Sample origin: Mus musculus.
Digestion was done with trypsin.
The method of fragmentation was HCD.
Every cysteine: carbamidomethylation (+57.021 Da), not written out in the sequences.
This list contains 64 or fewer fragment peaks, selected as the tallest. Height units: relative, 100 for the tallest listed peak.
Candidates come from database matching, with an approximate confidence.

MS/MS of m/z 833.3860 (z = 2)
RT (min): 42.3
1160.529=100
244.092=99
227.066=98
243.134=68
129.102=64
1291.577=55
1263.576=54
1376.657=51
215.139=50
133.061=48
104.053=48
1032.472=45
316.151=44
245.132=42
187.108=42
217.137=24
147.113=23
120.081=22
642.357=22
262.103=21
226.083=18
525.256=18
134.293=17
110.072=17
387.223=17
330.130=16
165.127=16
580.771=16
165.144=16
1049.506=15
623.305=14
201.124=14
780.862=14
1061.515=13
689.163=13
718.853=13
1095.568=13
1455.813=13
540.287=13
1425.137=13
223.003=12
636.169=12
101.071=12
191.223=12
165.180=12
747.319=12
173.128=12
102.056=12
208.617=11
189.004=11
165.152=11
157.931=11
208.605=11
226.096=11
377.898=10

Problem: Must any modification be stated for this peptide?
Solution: Negative.

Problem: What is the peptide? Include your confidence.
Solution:
  ISDVARTCEQMLEN	almost certain, 99%

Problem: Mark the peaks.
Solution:
133.06: y1
262.10: y2
201.12: b2
316.15: b3
642.36: b6
1032.47: b9
1160.53: b10
580.77: b10^2+
1291.58: b11
244.09: y2-H2O
173.13: a2
1263.58: a11
101.07: Q immonium
102.06: E immonium
104.05: M immonium

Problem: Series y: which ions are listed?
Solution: y1 and y2.

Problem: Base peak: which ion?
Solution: The ion b10 accounts for m/z 1160.529: the first 10 residues (ISDVARTCEQ), charge 1+.

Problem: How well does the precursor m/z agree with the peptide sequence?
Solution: Theoretical m/z = 833.3822, thus error = +4.6 ppm.

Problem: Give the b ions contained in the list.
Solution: b2, b3, b6, b9, b10 and b11.